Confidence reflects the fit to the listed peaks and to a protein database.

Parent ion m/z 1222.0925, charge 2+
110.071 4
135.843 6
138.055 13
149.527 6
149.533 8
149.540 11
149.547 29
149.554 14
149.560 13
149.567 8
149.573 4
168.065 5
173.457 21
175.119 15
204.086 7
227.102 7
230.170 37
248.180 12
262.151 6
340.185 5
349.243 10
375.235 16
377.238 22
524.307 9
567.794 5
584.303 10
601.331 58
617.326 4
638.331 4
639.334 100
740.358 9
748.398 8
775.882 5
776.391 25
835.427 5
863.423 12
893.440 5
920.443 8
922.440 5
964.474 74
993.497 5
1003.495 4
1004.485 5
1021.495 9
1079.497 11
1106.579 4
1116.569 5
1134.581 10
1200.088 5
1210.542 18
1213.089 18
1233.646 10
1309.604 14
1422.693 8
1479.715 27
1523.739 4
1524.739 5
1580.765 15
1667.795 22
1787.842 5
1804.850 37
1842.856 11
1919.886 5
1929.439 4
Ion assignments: 175.119 y1; 262.151 y2; 375.235 y3; 601.331 y5; 893.440 y7; 964.474 y8; 1079.497 y9; 1210.542 y10; 1309.604 y11; 1422.693 y12; 1523.739 y13; 1580.765 y14; 1667.795 y15; 1804.850 y16; 1919.886 y17; 377.238 b1; 524.307 b2; 639.334 b3; 776.391 b4; 863.423 b5; 920.443 b6; 1021.495 b7; 1134.581 b8; 1233.646 b9; 617.326 b9++; 1479.715 b11; 740.358 b11++; 775.882 b12++; 1842.856 b14; 584.303 y5-NH3; 1116.569 b8-H2O; 349.243 a1; 748.398 a4; 835.427 a5; 993.497 a7; 1106.579 a8; 1213.089 precursor-H2O++; 227.102 internal EP; 340.185 internal PEI; 110.071 imm(H); 230.170 whole tag; 1524.739 y13 iso1
Peptide matches:
#1 [TMT6plex]-FFDHSGTLVMDAYEPEISR [0.99]
PTMs: a TMT 6/10/11-plex tag on the N-terminus | Chemical formula: C107[13C]4H164N25[15N]O34S | Calculated mass: 2442.1729 Da | Precursor error: -1.0 ppm | Explained intensity: 78% | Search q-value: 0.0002 | Stretches of unproven order: Y13-E14, P15-E16

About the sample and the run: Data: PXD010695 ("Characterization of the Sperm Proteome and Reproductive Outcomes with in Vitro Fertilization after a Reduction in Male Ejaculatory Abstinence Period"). This one is from Homo sapiens. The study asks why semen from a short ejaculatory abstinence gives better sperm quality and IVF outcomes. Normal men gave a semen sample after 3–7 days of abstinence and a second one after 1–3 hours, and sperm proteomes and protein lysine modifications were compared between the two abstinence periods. Conditions of this sample: material: sperm from semen; clinical group: normal. Enzyme used for proteolysis: trypsin. The instrument in this experiment was Orbitrap Fusion; ions were fragmented by HCD.